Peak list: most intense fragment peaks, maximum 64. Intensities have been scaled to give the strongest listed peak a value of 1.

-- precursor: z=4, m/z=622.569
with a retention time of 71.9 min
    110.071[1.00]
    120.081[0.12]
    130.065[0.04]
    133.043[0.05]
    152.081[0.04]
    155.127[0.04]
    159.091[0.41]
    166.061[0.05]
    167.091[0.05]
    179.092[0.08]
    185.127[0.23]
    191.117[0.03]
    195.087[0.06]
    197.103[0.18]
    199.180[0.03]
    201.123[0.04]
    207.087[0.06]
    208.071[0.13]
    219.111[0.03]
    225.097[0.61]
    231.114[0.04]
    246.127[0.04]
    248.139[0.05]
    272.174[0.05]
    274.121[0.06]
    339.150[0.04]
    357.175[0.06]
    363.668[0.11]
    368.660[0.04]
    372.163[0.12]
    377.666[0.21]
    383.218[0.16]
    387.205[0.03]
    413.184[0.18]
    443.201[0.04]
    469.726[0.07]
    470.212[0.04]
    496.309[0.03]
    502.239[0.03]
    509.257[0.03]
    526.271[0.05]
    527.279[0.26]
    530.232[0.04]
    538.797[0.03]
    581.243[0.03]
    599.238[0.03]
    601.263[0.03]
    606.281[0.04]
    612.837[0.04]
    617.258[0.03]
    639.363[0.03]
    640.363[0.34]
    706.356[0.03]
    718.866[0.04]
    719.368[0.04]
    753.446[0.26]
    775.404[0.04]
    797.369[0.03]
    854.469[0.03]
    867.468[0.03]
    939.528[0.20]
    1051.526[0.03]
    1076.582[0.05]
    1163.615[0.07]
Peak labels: 718.87 y13++, 775.40 y14++, 867.47 y16++, 377.67 b6++, 413.18 b7++, 469.73 b8++, 1051.53 b9, 526.27 b9++, 368.66 b6-H2O++, 110.07 immonium H, 120.08 immonium F, 159.09 immonium W, 719.37 y13++ isotope
Match: HFEENPAIISDLTGTSMWVLVK
Probability correct: 60%
Measured neutral mass: 2486.247 Da

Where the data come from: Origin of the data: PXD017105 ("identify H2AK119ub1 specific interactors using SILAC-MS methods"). The sample was sourced from Homo sapiens. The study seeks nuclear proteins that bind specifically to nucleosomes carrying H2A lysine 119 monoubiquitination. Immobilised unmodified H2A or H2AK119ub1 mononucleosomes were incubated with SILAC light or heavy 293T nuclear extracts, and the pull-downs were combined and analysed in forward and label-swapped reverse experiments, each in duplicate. Recorded for this sample: strain: HEK293T; material: nuclear extract pull-down; extract: mononucleosome pull-down, in-gel digest; bait: H2AK119ub1 mononucleosome and unmodified H2A mononucleosome mixed. Cleavage enzyme: trypsin. Instrument: Q Exactive (fragmentation by HCD).